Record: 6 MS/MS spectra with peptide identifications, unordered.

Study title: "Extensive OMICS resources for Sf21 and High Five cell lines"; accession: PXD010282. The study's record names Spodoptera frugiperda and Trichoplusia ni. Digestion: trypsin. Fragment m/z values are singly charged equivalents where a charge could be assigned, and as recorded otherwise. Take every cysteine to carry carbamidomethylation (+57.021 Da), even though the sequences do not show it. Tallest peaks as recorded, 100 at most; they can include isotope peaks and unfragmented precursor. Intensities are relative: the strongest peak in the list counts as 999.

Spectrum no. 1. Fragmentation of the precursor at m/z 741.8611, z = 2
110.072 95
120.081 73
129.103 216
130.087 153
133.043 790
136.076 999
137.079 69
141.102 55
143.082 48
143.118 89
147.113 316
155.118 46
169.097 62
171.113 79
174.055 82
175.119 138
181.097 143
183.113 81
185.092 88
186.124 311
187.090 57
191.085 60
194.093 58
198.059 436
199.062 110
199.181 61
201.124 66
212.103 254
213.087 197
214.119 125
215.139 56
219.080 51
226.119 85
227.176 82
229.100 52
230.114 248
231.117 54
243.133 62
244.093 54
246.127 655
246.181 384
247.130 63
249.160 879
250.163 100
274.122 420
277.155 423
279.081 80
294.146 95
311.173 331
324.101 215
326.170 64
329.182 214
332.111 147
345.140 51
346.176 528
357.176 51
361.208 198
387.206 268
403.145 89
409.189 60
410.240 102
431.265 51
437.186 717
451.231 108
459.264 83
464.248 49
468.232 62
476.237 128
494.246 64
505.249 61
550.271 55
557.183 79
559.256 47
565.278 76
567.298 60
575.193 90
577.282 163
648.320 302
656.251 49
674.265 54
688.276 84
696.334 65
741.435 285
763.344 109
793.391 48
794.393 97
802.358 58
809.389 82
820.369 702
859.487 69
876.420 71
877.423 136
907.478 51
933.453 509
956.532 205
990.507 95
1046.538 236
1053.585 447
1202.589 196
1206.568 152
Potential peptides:
1) LYCLLGDATDDVK | 0.99
Mods: only the fixed ones; Intensity explained: 48%
Annotated peaks:
m/z 129.10: y1-H2O
m/z 130.09: y1-NH3
m/z 133.04: C(cam) immonium
m/z 136.08: Y immonium
m/z 137.08: Y immonium 13C
m/z 147.11: y1
m/z 244.09: int. GDA
m/z 246.18: y2
m/z 249.16: a2
m/z 250.16: a2 13C
m/z 277.16: b2
m/z 332.11: int. TDD
m/z 345.14: int. GDAT
m/z 357.18: int. LGDA
m/z 361.21: y3
m/z 387.21: int. CLL
m/z 403.15: int. DATD
m/z 409.19: a3
m/z 437.19: b3
m/z 476.24: y4
m/z 550.27: b4
m/z 577.28: y5
m/z 648.32: y6
m/z 763.34: y7
m/z 802.36: y8-H2O
m/z 820.37: y8
m/z 933.45: y9
m/z 1046.54: y10
m/z 1206.57: y11

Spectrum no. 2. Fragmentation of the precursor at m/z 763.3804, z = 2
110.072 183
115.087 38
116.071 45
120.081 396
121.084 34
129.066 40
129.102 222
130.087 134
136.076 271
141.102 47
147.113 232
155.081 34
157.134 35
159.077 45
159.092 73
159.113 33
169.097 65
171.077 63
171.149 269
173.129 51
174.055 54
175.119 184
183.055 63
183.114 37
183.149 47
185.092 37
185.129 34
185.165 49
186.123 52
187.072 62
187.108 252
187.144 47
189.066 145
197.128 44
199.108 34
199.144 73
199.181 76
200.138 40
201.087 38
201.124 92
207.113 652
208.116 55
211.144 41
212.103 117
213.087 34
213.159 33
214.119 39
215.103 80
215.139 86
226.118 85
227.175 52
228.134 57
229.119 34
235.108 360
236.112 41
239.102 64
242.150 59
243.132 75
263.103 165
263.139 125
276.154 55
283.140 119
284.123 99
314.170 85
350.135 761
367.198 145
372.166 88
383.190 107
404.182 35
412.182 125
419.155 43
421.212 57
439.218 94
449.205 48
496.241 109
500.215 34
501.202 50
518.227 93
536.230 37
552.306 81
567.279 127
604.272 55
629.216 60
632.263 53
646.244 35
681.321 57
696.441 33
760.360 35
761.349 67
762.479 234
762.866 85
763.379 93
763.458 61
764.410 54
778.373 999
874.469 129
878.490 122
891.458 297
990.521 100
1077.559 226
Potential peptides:
1) SFDVSVIPNAEGYK | 0.99
Mods: none; Intensity explained: 62%
Annotated peaks:
m/z 120.08: F immonium
m/z 121.08: F immonium 13C
m/z 129.10: y1-H2O
m/z 130.09: y1-NH3
m/z 136.08: Y immonium
m/z 147.11: y1
m/z 159.08: int. EG-CO
m/z 159.11: int. VS-CO
m/z 169.10: int. VS-H2O
m/z 183.15: int. IP-CO
m/z 185.17: int. VI-CO
m/z 187.07: int. EG
m/z 187.11: int. VS
m/z 201.09: int. AE
m/z 207.11: a2
m/z 208.12: a2 13C
m/z 211.14: int. IP
m/z 212.10: int. PN
m/z 213.16: int. VI
m/z 215.10: int. DV
m/z 235.11: b2
m/z 236.11: b2 13C
m/z 263.10: int. FD
m/z 283.14: int. PNA
m/z 350.14: b3
m/z 367.20: y3
m/z 412.18: int. PNAE
m/z 421.21: a4
m/z 449.21: b4
m/z 496.24: y4
m/z 518.23: b5-H2O
m/z 536.23: b5
m/z 567.28: y5
m/z 681.32: y6
m/z 760.36: y7-H2O
m/z 761.35: y7-NH3
m/z 763.38: prec²⁺
m/z 778.37: y7
m/z 891.46: y8
m/z 990.52: y9
m/z 1077.56: y10

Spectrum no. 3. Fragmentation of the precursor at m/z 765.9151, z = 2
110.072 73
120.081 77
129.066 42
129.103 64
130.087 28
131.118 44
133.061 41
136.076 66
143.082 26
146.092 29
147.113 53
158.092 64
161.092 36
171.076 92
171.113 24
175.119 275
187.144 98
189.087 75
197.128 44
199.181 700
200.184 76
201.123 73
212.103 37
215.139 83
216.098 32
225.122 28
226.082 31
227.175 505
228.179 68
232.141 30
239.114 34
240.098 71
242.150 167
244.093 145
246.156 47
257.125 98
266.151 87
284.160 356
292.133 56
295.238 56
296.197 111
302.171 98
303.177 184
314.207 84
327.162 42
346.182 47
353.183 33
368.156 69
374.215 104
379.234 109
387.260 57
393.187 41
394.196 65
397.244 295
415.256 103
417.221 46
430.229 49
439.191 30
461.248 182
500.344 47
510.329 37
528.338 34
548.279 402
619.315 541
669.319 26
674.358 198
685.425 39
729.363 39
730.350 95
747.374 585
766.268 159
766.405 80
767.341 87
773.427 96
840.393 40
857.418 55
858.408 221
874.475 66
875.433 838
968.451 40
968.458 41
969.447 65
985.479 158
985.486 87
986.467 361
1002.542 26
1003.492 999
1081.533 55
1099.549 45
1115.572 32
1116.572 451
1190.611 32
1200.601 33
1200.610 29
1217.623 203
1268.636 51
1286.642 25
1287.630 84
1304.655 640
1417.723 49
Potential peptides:
1) ILSTLQQQASSAGAR | 0.99
Mods: none; Intensity explained: 78%
Annotated peaks:
m/z 129.07: int. AG
m/z 158.09: y1-NH3
m/z 161.09: int. ST-CO
m/z 171.08: int. ST-H2O
m/z 175.12: y1
m/z 187.14: int. TL-CO
m/z 189.09: int. ST
m/z 197.13: int. TL-H2O
m/z 199.18: a2
m/z 200.18: a2 13C
m/z 201.12: int. LS
m/z 215.14: int. TL
m/z 216.10: int. SAG
m/z 227.18: b2
m/z 228.18: b2 13C
m/z 242.15: int. LQ
m/z 246.16: y2
m/z 257.13: int. QQ
m/z 284.16: int. LST-H2O
m/z 296.20: b3-H2O
m/z 302.17: int. LST
m/z 303.18: y3
m/z 314.21: b3
m/z 374.22: y4
m/z 387.26: a4
m/z 397.24: b4-H2O
m/z 415.26: b4
m/z 430.23: int. STLQ
m/z 461.25: y5
m/z 500.34: a5
m/z 510.33: b5-H2O
m/z 528.34: b5
m/z 548.28: y6
m/z 619.32: y7
m/z 729.36: y8-H2O
m/z 730.35: y8-NH3
m/z 747.37: y8
m/z 857.42: y9-H2O
m/z 858.41: y9-NH3
m/z 875.43: y9
m/z 985.48: y10-H2O
m/z 986.47: y10-NH3
m/z 1003.49: y10
m/z 1099.55: y11-NH3
m/z 1116.57: y11
m/z 1200.60: y12-NH3
m/z 1217.62: y12
m/z 1286.64: y13-H2O
m/z 1287.63: y13-NH3
m/z 1304.66: y13

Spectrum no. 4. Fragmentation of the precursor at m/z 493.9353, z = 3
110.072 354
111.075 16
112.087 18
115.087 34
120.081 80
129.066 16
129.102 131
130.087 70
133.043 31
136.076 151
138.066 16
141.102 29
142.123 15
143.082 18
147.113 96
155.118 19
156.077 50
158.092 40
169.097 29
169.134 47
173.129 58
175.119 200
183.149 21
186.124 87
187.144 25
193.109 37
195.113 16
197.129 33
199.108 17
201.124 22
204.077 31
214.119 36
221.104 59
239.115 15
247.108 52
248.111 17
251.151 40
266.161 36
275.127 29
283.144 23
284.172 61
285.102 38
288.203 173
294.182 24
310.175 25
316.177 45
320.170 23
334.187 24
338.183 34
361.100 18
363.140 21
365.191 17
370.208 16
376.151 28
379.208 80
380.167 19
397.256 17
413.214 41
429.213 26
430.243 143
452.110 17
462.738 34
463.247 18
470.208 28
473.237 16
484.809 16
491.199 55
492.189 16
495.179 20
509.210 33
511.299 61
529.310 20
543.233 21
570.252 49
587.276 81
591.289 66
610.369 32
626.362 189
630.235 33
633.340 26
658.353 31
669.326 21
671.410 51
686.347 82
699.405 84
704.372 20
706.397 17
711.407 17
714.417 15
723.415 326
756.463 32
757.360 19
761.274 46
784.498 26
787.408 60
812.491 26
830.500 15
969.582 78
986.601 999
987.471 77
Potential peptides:
1) KQTDNVAPPVPSAR | 0.99
Mods: none; Intensity explained: 24%
Annotated peaks:
m/z 112.09: R-NH3 immonium
m/z 120.08: b2-H2O²⁺
m/z 158.09: y1-NH3
m/z 175.12: y1
m/z 294.18: int. PPV
m/z 413.21: y4-NH3
m/z 430.24: y4
m/z 473.24: b4
m/z 511.30: y5-H2O
m/z 529.31: y5
m/z 570.25: b5-NH3
m/z 587.28: b5
m/z 626.36: y6
m/z 658.35: a6
m/z 669.33: b6-NH3
m/z 686.35: b6
m/z 723.42: y7

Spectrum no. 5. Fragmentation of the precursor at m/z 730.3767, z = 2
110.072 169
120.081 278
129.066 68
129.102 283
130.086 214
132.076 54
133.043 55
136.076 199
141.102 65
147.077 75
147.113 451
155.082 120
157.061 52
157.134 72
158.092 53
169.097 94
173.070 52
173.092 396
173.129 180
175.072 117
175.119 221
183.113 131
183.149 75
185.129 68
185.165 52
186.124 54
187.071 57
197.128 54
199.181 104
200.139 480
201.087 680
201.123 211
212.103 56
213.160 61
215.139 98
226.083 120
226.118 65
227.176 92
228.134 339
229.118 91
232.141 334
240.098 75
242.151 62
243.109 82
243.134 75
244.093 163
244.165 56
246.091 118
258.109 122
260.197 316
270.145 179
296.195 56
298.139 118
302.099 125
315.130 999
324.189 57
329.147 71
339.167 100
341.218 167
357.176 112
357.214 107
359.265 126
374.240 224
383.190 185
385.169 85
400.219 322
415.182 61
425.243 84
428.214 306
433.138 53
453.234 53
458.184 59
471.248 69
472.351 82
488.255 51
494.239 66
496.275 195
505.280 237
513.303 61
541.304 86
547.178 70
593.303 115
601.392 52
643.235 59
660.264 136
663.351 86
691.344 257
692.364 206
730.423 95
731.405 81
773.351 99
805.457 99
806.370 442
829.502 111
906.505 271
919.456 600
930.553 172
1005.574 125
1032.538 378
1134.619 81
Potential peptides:
1) AENLLLDGEMNIK | 0.99
Mods: none; Intensity explained: 45%
Annotated peaks:
m/z 129.10: y1-H2O
m/z 130.09: y1-NH3
m/z 147.11: y1
m/z 173.09: a2
m/z 201.09: b2
m/z 260.20: y2
m/z 302.10: int. DGE
m/z 315.13: b3
m/z 339.17: int. ENL-H2O
m/z 341.22: int. NLL
m/z 357.18: int. ENL
m/z 357.21: y3-NH3
m/z 374.24: y3
m/z 400.22: a4
m/z 415.18: int. LDGE
m/z 428.21: b4
m/z 433.14: int. DGEM
m/z 488.26: y4-NH3
m/z 505.28: y4
m/z 513.30: a5
m/z 541.30: b5
m/z 691.34: y6
m/z 806.37: y7
m/z 919.46: y8
m/z 1032.54: y9

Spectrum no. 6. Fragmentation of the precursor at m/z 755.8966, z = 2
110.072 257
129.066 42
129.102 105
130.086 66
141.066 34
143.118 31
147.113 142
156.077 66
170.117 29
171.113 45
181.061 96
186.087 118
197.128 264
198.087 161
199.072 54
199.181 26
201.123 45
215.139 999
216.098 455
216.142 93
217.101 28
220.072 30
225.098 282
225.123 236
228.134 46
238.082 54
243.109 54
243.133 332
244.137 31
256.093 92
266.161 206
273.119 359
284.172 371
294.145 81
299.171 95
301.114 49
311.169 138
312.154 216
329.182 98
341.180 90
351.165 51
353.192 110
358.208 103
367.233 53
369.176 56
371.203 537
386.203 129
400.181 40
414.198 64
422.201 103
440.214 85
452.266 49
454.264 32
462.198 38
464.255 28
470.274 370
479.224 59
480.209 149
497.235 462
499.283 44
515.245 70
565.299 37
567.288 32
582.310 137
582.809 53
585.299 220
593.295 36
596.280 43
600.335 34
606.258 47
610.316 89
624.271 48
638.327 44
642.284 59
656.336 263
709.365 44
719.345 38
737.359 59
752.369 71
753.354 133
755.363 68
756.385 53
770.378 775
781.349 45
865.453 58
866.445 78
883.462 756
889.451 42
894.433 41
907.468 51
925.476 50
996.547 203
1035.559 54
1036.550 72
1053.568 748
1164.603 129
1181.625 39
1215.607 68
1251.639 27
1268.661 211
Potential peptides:
1) ELSQGLINADVSHK | 0.99
Mods: none; Intensity explained: 80%
Annotated peaks:
m/z 110.07: H immonium
m/z 129.10: y1-H2O
m/z 130.09: y1-NH3
m/z 143.12: int. GL-CO
m/z 147.11: y1
m/z 171.11: int. GL
m/z 186.09: int. QG
m/z 198.09: int. SQ-H2O
m/z 201.12: int. LS
m/z 215.14: a2
m/z 216.10: int. SQ
m/z 216.14: a2 13C
m/z 217.10: int. SQ 13C
m/z 225.10: int. SH
m/z 225.12: b2-H2O
m/z 228.13: int. IN
m/z 243.13: b2
m/z 244.14: b2 13C
m/z 266.16: y2-H2O
m/z 273.12: int. SQG
m/z 284.17: y2
m/z 299.17: int. QGL
m/z 301.11: int. NAD
m/z 311.17: int. LSQ-H2O
m/z 312.15: b3-H2O
m/z 329.18: int. LSQ
m/z 353.19: y3-H2O
m/z 371.20: y3
m/z 386.20: int. LSQG
m/z 400.18: int. NADV
m/z 414.20: int. INAD
m/z 440.21: b4-H2O
m/z 470.27: y4
m/z 497.24: b5-H2O
m/z 515.25: b5
m/z 567.29: y5-H2O
m/z 582.31: y11-H2O²⁺
m/z 582.81: y11-H2O²⁺ 13C
m/z 585.30: y5
m/z 610.32: b6-H2O
m/z 638.33: y6-H2O
m/z 656.34: y6
m/z 752.37: y7-H2O
m/z 753.35: y7-NH3
m/z 770.38: y7
m/z 865.45: y8-H2O
m/z 883.46: y8
m/z 996.55: y9
m/z 1035.56: y10-H2O
m/z 1036.55: y10-NH3
m/z 1053.57: y10
m/z 1164.60: y11-NH3
m/z 1181.63: y11
m/z 1251.64: y12-NH3
m/z 1268.66: y12